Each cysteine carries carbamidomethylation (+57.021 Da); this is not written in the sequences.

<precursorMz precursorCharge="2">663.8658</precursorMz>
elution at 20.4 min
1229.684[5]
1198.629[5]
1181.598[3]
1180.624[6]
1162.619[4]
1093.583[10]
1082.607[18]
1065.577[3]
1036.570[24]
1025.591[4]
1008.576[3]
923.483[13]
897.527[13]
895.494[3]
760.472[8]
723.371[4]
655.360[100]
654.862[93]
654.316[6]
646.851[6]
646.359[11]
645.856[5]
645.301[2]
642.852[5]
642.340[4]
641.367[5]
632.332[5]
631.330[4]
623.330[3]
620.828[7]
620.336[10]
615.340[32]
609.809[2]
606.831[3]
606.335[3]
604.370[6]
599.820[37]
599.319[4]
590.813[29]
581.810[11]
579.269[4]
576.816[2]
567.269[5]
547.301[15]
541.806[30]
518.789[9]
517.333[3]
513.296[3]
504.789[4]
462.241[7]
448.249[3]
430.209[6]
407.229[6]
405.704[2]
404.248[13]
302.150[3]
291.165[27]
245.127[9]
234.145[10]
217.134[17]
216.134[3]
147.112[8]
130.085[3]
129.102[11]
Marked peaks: y1 = 147.112; y2 = 234.145; y3 = 291.165; y4 = 404.248; y5 = 517.333; y6 = 604.370; y7 = 760.472; y8 = 897.527; y9 = 1025.591; y9++ = 513.296; y10 = 1082.607; y10++ = 541.806; y11 = 1229.684; y11++ = 615.340; b2 = 245.127; b3 = 302.150; b4 = 430.209; b5 = 567.269; b6 = 723.371; b7++ = 405.704; b8 = 923.483; b8++ = 462.241; b9 = 1036.570; b9++ = 518.789; b10 = 1093.583; b10++ = 547.301; b11 = 1180.624; b11++ = 590.813; y1-H2O = 129.102; y1-NH3 = 130.085; y2-H2O = 216.134; y9-NH3++ = 504.789; y10-NH3 = 1065.577; y11-H2O++ = 606.335; y11-NH3++ = 606.831; b11-H2O = 1162.619; b11-H2O++ = 581.810; a2 = 217.134; a8 = 895.494; a9 = 1008.576; precursor-H2O++ = 654.862; precursor-NH3++ = 655.360
Best hit: PFGQHRSLLGSK [firm]
Mods: none | Formula: C59H95N19O16 | Cleavages seen: 11 of 11 | Residues whose order the peaks leave open: none

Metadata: The data were collected using HCD fragmentation. The sample consists of synthetic peptides.